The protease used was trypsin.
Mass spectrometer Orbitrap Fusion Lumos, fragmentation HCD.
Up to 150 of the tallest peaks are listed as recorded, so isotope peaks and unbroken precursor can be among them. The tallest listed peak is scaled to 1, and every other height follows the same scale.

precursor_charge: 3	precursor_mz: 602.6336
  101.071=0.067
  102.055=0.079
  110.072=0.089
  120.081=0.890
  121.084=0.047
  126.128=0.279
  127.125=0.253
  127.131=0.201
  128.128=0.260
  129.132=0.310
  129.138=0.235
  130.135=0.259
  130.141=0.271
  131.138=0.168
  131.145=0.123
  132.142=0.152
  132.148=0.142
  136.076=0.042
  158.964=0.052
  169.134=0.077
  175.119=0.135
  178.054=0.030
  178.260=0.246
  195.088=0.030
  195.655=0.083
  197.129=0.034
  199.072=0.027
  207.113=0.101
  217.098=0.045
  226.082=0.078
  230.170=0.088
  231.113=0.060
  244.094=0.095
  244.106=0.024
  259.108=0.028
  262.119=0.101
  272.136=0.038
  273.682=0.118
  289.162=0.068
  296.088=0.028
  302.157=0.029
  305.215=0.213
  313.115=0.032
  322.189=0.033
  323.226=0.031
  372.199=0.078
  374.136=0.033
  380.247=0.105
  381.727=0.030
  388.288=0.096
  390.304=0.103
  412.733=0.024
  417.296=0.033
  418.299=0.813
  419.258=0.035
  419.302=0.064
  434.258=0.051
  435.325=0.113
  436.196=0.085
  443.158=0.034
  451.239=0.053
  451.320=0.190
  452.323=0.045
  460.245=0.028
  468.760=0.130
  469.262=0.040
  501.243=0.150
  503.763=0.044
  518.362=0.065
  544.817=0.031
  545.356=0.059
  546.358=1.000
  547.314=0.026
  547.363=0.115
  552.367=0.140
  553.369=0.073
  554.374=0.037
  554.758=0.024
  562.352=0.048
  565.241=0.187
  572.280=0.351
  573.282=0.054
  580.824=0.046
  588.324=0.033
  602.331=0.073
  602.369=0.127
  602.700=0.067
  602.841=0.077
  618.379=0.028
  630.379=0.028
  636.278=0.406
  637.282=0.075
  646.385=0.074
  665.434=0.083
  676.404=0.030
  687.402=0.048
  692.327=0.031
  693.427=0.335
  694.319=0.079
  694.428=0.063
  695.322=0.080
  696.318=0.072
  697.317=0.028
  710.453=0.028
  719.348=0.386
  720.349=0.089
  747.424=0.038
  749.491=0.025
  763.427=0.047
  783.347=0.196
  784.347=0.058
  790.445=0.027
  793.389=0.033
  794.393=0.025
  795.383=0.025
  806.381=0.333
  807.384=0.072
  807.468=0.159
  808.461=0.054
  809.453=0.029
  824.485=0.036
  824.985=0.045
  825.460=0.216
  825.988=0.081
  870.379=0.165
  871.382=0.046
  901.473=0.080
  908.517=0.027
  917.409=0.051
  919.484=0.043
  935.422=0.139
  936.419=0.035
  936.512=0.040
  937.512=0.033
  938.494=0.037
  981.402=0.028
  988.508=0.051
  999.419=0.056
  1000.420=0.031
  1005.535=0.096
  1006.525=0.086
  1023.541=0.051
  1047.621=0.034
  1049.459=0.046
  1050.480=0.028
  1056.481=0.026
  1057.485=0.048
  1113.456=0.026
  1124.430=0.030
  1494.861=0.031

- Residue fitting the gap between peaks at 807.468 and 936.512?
  A gap of 129.044 fits glutamate (E), residue mass 129.043.

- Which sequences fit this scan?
  - (+304.21)-IQFNESFAEM(+15.99)NR, 0.99

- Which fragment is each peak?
  546.358 [b2], 120.081 [imm. F], 418.299 [b1], 636.278 [y5], 719.348 [y6-CH4SO], 572.280 [y5-CH4SO], 693.427 [b3], 806.381 [y7-CH4SO], 129.132 [reporter], 126.128 [reporter], 130.141 [reporter], 128.128 [reporter], 130.135 [reporter], 127.125 [reporter], 129.138 [reporter], 305.215 [whole tag], 127.131 [reporter], 783.347 [y6], 565.241 [y4], 131.138 [reporter], 870.379 [y7], 807.468 [b4], 132.142 [reporter], 501.243 [y4-CH4SO], 132.148 [reporter], 935.422 [y8-CH4SO], 175.119 [y1], 131.145 [reporter], 547.363 [b2 13C], 390.304 [a1], 262.119 [internal FN], 1005.535 [b6-H2O], 244.094 [internal NE], 720.349 [y6-CH4SO 13C], 1006.525 [b6-NH3], 436.196 [y3], 665.434 [a3], 102.055 [imm. E], 372.199 [y3-CH4SO], 226.082 [internal NE-H2O], 637.282 [y5 13C], 807.384 [y7-CH4SO 13C], 289.162 [y2], 101.071 [imm. Q], 518.362 [a2], 419.302 [b1 13C], 694.428 [b3 13C], 784.347 [y6 13C], 999.419 [y8], 573.282 [y5-CH4SO 13C], 1023.541 [b6], 121.084 [imm. F 13C], 871.382 [y7 13C], 1049.459 [y9-CH4SO], 919.484 [b5-NH3], 936.512 [b5], 272.136 [y2-NH3], 936.419 [y8-CH4SO 13C], 937.512 [b5 13C], 1000.420 [y8 13C], 676.404 [b3-NH3], 981.402 [y8-H2O], 790.445 [b4-NH3], 908.517 [a5], 1113.456 [y9]